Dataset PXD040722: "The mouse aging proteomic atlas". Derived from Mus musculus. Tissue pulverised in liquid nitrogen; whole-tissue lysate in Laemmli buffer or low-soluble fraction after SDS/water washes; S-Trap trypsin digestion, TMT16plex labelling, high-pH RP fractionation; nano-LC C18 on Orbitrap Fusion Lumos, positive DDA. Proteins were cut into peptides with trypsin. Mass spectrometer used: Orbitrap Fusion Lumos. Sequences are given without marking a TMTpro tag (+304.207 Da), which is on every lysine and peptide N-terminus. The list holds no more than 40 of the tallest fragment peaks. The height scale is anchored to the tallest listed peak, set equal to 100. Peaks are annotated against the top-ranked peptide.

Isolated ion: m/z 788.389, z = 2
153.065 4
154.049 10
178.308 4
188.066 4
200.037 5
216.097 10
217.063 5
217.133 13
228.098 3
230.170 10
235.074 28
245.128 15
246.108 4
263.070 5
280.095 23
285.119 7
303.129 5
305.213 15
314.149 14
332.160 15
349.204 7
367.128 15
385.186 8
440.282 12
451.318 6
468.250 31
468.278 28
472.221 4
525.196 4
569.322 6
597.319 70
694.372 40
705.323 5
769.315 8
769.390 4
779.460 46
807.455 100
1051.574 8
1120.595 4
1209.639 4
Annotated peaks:
* 280.095 = y2
* 367.128 = y3
* 525.196 = y5
* 769.315 = y7
* 468.278 = b1
* 597.319 = b2
* 694.372 = b3
* 807.455 = b4
* 1051.574 = b6
* 1209.639 = b8
* 216.097 = y2-CH4SO
* 263.070 = y2-NH3
* 303.129 = y3-CH4SO
* 705.323 = y7-CH4SO
* 1120.595 = b7-H2O
* 440.282 = a1
* 569.322 = a2
* 779.460 = a4
* 217.063 = internal-SM[Oxidation]-H2O
* 217.133 = internal-PF-CO
* 228.098 = internal-SAS-H2O
* 235.074 = internal-SM[Oxidation]
* 245.128 = internal-PF
* 246.108 = internal-SAS
* 314.149 = internal-PFS-H2O
* 332.160 = internal-PFS
* 305.213 = whole tag
Sequence: YEPIPFSASM[Oxidation]N
Est. probability: 99%
Modifications: oxidation on M10; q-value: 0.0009; From protein: OCIA domain-containing protein 1 (Ociad1, Q9CRD0); Protein positions: 161-171; Species: Mus musculus; Peptide ends: one end was not made by the enzyme